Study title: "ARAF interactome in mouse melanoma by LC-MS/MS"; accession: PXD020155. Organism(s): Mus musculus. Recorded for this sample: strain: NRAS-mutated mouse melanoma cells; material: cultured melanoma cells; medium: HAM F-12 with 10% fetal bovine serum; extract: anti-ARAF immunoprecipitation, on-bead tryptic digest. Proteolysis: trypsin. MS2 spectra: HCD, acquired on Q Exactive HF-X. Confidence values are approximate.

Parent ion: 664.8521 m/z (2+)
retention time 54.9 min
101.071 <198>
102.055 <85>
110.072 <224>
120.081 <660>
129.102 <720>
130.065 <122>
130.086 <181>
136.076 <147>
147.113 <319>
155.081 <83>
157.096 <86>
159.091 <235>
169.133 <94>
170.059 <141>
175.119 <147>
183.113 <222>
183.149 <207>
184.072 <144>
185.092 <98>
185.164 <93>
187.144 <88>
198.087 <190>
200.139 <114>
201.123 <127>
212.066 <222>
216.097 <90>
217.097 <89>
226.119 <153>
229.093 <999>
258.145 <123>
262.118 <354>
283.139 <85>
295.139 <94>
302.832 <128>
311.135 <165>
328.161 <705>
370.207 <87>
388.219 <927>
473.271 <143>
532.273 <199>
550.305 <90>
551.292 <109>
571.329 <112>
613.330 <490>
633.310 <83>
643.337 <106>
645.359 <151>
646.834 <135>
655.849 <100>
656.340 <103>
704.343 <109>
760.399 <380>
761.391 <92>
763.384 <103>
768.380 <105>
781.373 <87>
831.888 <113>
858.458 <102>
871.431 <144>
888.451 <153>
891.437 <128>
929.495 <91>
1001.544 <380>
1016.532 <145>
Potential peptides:
1) NNVLQFPQPGSK, 0.99
PTMs: none
Molecular formula: C59H93N17O18
Calculated monoisotopic mass: 1327.6884 Da
Cleavages seen: 7 of 11
Source protein: Transcription initiation factor TFIID subunit 3 (Taf3, Q5HZG4)
Location: 104-115
Peak identities:
| m/z | ion |
|---|---|
| 147.113 | y1 |
| 388.219 | y4 |
| 613.330 | y6 |
| 760.399 | y7 |
| 888.451 | y8 |
| 1001.544 | y9 |
| 229.093 | b2 |
| 328.161 | b3 |
| 129.102 | y1-H2O |
| 130.086 | y1-NH3 |
| 370.207 | y4-H2O |
| 871.431 | y8-NH3 |
| 212.066 | b2-NH3 |
| 311.135 | b3-NH3 |
| 551.292 | b5-H2O |
| 655.849 | p-H2O 2+ |
| 656.340 | p-NH3 2+ |
| 155.081 | PG internal |
| 226.119 | PQ internal |
| 283.139 | QPG internal |
| 101.071 | immonium Q |
| 120.081 | immonium F |